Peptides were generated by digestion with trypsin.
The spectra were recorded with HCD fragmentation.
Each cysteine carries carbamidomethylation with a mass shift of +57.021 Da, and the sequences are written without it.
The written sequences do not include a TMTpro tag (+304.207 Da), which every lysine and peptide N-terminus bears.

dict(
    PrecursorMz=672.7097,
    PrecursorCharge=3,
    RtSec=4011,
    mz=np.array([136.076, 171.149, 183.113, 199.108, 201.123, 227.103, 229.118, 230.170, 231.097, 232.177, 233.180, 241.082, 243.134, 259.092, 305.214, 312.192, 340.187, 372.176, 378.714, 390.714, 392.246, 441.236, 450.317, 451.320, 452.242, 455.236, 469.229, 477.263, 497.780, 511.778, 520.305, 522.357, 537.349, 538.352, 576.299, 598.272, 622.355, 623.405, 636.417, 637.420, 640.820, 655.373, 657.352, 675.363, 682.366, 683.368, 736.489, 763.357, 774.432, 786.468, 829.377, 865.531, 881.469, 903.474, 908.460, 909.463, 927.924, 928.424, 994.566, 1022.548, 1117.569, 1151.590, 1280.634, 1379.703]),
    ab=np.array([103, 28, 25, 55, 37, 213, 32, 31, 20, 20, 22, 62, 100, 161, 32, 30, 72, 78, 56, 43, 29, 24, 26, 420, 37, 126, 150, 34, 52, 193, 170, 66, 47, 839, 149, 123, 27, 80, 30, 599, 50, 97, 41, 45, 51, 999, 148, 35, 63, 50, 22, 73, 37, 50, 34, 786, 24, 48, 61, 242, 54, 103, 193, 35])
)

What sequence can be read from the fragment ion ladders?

The precursor ion at m/z 672.7097 carries charge 3+, so its neutral mass is 2015.107 Da.

y series read C-terminus first; origin at water plus a proton (19.018):
y1 451.320: +432.302 = K(+304.21)
y2 538.352: +87.032 = S
y3 637.420: +99.068 = V
y4 736.489: +99.069 = V
y5 865.531: +129.042 = E
y6 994.566: +129.035 = E
From the last y ion to the whole peptide (MH+): 1021.55 = a gap, left open

Stepping through the b ions from the N-terminus, beginning from a proton (1.007):
b1 392.246: +391.239 = S with the terminal +304.21
b2 520.305: +128.059 = Q
b3 683.368: +163.063 = Y
b5 909.463: +226.095 = a gap that may be E + P (this step gives no order)
b6 1022.548: +113.085 = L/I
b7 1151.590: +129.042 = E
b8 1280.634: +129.044 = E
b9 1379.703: +99.069 = V
The gap from the last b ion to the whole peptide (MH+, less water) is 618.40, which corresponds to a gap that may be K(+304.21) + W (this step gives no order)

That gives SQY<226.095>LEEVVSK; these steps do not settle the rest. Leu and Ile weigh the same, so both are written L.

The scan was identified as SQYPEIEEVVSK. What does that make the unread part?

- PE: calculated 226.095, observed 226.095
The whole peptide comes to 2015.107 Da, against 2015.107 measured.

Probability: 99%
Annotated peaks:
683.368 → b3
538.352 → y2
909.463 → b5
637.420 → y3
451.320 → y1
1022.548 → b6
227.103 → internal PE
1280.634 → b8
520.305 → b2
259.092 → internal EE
469.229 → internal PEIE
736.489 → y4
598.272 → internal PEIEE
1151.590 → b7
136.076 → Y immonium
243.134 → internal EI
655.373 → a3
372.176 → internal EIE
865.531 → y5
340.187 → internal PEI
241.082 → internal EE-18
994.566 → y6
199.108 → internal PE-28
201.123 → internal EV-28
881.469 → a5
1379.703 → b9
229.118 → internal EV
305.214 → cleaved tag
392.246 → b1
231.097 → internal EE-28